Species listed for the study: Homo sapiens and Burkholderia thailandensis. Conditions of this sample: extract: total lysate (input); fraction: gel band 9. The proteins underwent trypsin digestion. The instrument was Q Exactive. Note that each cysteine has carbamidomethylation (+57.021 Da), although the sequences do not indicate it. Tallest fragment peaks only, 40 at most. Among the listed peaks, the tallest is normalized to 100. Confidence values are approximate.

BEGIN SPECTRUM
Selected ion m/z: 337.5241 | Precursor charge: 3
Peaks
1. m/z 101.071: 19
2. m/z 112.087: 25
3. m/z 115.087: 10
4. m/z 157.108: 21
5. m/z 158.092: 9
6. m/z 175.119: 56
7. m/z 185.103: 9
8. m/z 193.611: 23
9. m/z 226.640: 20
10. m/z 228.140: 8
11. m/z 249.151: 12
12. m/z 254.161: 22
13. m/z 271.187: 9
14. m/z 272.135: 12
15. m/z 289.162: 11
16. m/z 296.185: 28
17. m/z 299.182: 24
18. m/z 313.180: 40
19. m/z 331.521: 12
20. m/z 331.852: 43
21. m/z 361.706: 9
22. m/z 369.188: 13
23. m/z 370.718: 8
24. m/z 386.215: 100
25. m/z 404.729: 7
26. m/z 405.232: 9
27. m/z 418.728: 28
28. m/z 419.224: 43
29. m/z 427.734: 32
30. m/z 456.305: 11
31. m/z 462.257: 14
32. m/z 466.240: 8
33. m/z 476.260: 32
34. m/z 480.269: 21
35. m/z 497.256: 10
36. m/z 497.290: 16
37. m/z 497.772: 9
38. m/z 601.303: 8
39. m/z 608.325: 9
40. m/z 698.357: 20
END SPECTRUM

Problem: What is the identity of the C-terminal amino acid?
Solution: Arginine, written R.

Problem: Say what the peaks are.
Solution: y1 +R at 175.119, y2 +N at 289.162, y3 +P at 386.215, y3++ at 193.611, y5 +SQ at 601.303, y6 +P at 698.357, y7++ +R at 427.734, b2++ +RR at 157.108, b4 +PS at 497.290, b4++ at 249.151, b5++ +Q at 313.180, b6++ +P at 361.706, b7++ +N at 418.728, y1-NH3 at 158.092, y2-NH3 at 272.135, y3-NH3 at 369.188, y7-NH3++ at 419.224, b2-NH3 at 296.185, b4-NH3 at 480.269, b5-NH3 at 608.325, p-H2O+++ at 331.521, p-NH3+++ at 331.852, int(RP) at 254.161, imm(Q) at 101.071, imm(R-NH3) at 112.087

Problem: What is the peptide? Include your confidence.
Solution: RRPSQPNR (confidence 99%)